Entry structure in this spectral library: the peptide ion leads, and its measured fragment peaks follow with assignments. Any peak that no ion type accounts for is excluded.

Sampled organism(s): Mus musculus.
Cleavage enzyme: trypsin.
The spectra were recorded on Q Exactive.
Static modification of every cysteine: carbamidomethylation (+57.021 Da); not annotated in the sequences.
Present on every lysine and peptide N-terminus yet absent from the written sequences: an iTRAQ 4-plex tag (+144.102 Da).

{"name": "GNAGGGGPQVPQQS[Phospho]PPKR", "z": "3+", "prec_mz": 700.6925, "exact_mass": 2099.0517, "ms2": [[101.0711, 6.9, "immonium Q"], [145.1092, 12.4, "intact tag"], [175.1192, 21.1, "y(1)"], [226.1189, 41.9, "internal PQ"], [283.1396, 7.4, "internal GPQ"], [316.1726, 4.7, "b(2)"], [321.2148, 45.9, "y(4) 2+"], [359.2157, 8.1, "a(3)"], [387.2115, 14.2, "b(3)"], [444.2329, 10.1, "b(4)"], [501.2549, 15.3, "b(5)"], [532.3114, 19.9, "y(8)-H3PO4 2+"], [558.2764, 23.1, "b(6)"], [615.2969, 100.0, "b(7)"], [624.3963, 4.3, "y(4)-NH3"], [641.4207, 34.2, "y(4)"], [710.4423, 4.4, "y(5)-H3PO4"], [812.4122, 9.9, "a(9)"], [838.5001, 8.6, "y(6)-H3PO4"], [840.4081, 42.5, "b(9)"], [911.4762, 4.1, "a(10)"], [939.4728, 11.4, "b(10)"], [1063.6144, 50.0, "y(8)-H3PO4"]]}
Match confidence: very strong, 99%

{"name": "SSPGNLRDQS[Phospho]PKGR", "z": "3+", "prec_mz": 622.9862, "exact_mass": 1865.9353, "ms2": [[112.0873, 18.4, "immonium R-NH3"], [145.1083, 17.3, "intact tag"], [157.1086, 8.8, "y(1)-H2O"], [175.1191, 24.7, "y(1)"], [204.1453, 13.3, "a(1)"], [232.1402, 33.4, "b(1)"], [301.1989, 16.7, "y(4) 2+"], [319.1731, 10.4, "b(2)"], [486.2552, 19.7, "b(8) 2+"], [584.7953, 20.7, "b(10)-H3PO4 2+"], [587.2921, 13.2, "b(5)"], [590.3270, 100.0, "p-H3PO4 3+"], [601.3907, 47.6, "y(4)"], [725.9041, 27.2, "y(12)-H3PO4 2+"], [769.4197, 27.5, "b(12)-H3PO4 2+"], [797.9288, 8.7, "b(13)-H3PO4 2+"], [798.4781, 10.9, "y(6)-H3PO4"]]}
Match confidence: very strong, 99%